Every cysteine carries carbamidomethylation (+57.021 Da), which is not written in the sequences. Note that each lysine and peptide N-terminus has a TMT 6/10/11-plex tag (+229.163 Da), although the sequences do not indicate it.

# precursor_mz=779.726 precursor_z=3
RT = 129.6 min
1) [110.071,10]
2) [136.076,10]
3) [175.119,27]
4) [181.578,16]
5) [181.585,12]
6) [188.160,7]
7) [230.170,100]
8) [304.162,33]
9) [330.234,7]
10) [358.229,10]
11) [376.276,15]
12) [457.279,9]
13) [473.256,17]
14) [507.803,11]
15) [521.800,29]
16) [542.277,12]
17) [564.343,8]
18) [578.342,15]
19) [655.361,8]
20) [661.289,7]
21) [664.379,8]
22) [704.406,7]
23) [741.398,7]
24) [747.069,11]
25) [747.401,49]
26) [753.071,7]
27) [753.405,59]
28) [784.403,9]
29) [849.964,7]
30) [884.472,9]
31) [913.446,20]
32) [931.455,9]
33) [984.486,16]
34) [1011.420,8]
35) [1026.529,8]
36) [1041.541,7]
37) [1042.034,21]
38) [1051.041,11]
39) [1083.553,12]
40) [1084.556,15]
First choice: QDS[+79.9663]LEELIVAIRNNEER
Reliability: high
Formula: C92[13C]4H163N27[15N]O37P
Bonds covered: 6 of 16
Source protein: DnaJ protein, putative (PF3D7_1473200, Q8IKA6)
Protein's organism: Plasmodium falciparum
Precursor neutral mass: 2336.156 Da
Assignments:
1) [110.071,10] "?"
2) [136.076,10] "?"
3) [175.119,27] "y1"
4) [181.578,16] "?"
5) [181.585,12] "?"
6) [188.160,7] "?"
7) [230.170,100] "tag ion"
8) [304.162,33] "y2"
9) [330.234,7] "a1"
10) [358.229,10] "b1"
11) [376.276,15] "?"
12) [457.279,9] "?"
13) [473.256,17] "b2"
14) [507.803,11] "?"
15) [521.800,29] "?"
16) [542.277,12] "b3-H3PO4"
17) [564.343,8] "?"
18) [578.342,15] "?"
19) [655.361,8] "b4-H3PO4"
20) [661.289,7] "y5"
21) [664.379,8] "?"
22) [704.406,7] "?"
23) [741.398,7] "?"
24) [747.069,11] "prec-H3PO4+++"
25) [747.401,49] "?"
26) [753.071,7] "?"
27) [753.405,59] "?"
28) [784.403,9] "b5-H3PO4"
29) [849.964,7] "?"
30) [884.472,9] "?"
31) [913.446,20] "b6-H3PO4"
32) [931.455,9] "?"
33) [984.486,16] "y8-NH3"
34) [1011.420,8] "b6"
35) [1026.529,8] "b7-H3PO4"
36) [1041.541,7] "?"
37) [1042.034,21] "?"
38) [1051.041,11] "?"
39) [1083.553,12] "y9-NH3"
40) [1084.556,15] "y9-NH3 13C"

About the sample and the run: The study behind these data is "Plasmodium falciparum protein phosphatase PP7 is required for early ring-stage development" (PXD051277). The sample is from Plasmodium falciparum 3D7. The study examines the role of the calcium-dependent phosphatase PP7 in asexual blood-stage Plasmodium falciparum using a rapamycin-inducible DiCre gene disruption line. Schizonts from vehicle (DMSO) and rapamycin-treated PP7-HA:loxP parasites (five replicates each) were pooled into one TMT10plex set for phosphoproteomics, so each run mixes both conditions. Saponin-lysed schizont pellets, urea lysis, LysC/trypsin digestion, TMT10plex labelling and pooling, SMOAC (TiO2 then Fe-NTA) phosphopeptide enrichment, basic reversed-phase fractionation; Orbitrap Eclipse with HCD MS2 or SPS-MS3 acquisition. Protease for the digest: trypsin. Mass spectrometer: Orbitrap Eclipse. Fragmentation method: HCD.